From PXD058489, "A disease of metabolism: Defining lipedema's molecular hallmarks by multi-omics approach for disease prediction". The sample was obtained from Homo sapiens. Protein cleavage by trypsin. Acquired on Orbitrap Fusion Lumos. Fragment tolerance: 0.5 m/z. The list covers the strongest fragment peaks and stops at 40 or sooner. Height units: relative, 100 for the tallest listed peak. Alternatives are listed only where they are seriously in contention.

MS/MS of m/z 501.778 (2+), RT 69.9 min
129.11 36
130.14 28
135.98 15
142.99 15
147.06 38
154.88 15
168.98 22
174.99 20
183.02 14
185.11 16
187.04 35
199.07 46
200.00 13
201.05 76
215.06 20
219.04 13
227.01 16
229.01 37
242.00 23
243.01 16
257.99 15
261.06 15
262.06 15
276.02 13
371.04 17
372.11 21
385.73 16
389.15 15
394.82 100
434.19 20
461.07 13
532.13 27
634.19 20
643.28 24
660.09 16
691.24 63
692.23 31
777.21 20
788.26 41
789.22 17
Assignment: VDPGSISSLK, firm
Mods: none | Chemical formula: C43H75N11O16 | Share of listed intensity explained: 43% | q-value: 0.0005 | Protein: KN motif and ankyrin repeat domain-containing protein 4 (KANK4, Q5T7N3) | Residues: 337-346 | Neutral mass: 1001.541 Da | Order not shown by the fragments: V1-D2, S5-I6, S7-L9
Fragment matches:
129.11 36 y1-H2O
130.14 28 unknown
135.98 15 unknown
142.99 15 unknown
147.06 38 y1
154.88 15 unknown
168.98 22 unknown
174.99 20 unknown
183.02 14 unknown
185.11 16 unknown
187.04 35 a2
199.07 46 unknown
200.00 13 unknown
201.05 76 unknown
215.06 20 b2
219.04 13 unknown
227.01 16 unknown
229.01 37 unknown
242.00 23 y2-H2O
243.01 16 unknown
257.99 15 unknown
261.06 15 unknown
262.06 15 unknown
276.02 13 unknown
371.04 17 unknown
372.11 21 unknown
385.73 16 unknown
389.15 15 unknown
394.82 100 y8²⁺
434.19 20 y4
461.07 13 unknown
532.13 27 unknown
634.19 20 y6
643.28 24 unknown
660.09 16 unknown
691.24 63 y7
692.23 31 y7 isotope
777.21 20 unknown
788.26 41 y8
789.22 17 y8 isotope